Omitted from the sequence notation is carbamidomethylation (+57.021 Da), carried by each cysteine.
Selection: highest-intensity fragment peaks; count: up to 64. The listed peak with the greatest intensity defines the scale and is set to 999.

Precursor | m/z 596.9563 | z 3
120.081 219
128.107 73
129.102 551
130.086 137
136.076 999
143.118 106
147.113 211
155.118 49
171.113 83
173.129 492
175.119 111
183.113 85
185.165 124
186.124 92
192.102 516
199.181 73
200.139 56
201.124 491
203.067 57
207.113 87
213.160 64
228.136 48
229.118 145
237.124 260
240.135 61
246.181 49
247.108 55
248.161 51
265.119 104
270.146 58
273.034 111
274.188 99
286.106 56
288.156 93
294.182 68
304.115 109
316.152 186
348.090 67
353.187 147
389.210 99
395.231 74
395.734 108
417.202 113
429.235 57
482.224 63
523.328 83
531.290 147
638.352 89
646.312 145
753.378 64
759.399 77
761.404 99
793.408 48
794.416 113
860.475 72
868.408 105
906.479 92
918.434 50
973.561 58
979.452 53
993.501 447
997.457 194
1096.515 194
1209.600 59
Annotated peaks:
m/z 120.08: imm(F)
m/z 129.10: y1-H2O
m/z 130.09: y1-NH3
m/z 136.08: imm(Y)
m/z 147.11: y1
m/z 237.12: a2
m/z 247.11: b2-H2O
m/z 248.16: y2
m/z 265.12: b2
m/z 286.11: int(TSD-H2O)
m/z 304.12: int(TSD)
m/z 316.15: int(SDI)
m/z 395.23: y3
m/z 417.20: int(TSDI)
m/z 429.24: int(SDII)
m/z 523.33: y4
m/z 638.35: y5
m/z 753.38: y6
m/z 868.41: y7
m/z 997.46: y8
m/z 1096.52: y9
m/z 1209.60: y10
Ranked matches:
1. YTSDIIVEDDDKFTK, 0.99
Mods: none
Share of listed intensity explained: 43%
Neutral mass: 1787.847 Da

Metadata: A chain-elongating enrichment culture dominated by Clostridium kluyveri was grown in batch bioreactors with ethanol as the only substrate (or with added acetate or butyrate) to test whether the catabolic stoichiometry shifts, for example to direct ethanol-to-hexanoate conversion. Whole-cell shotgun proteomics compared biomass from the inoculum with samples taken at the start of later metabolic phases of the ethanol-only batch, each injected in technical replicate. Sample details: organism: Clostridium kluyveri-dominated enrichment culture; material: cell pellet; medium: mineral medium. The digest was prepared with trypsin. Spectra were acquired by HCD fragmentation; the instrument was Q Exactive.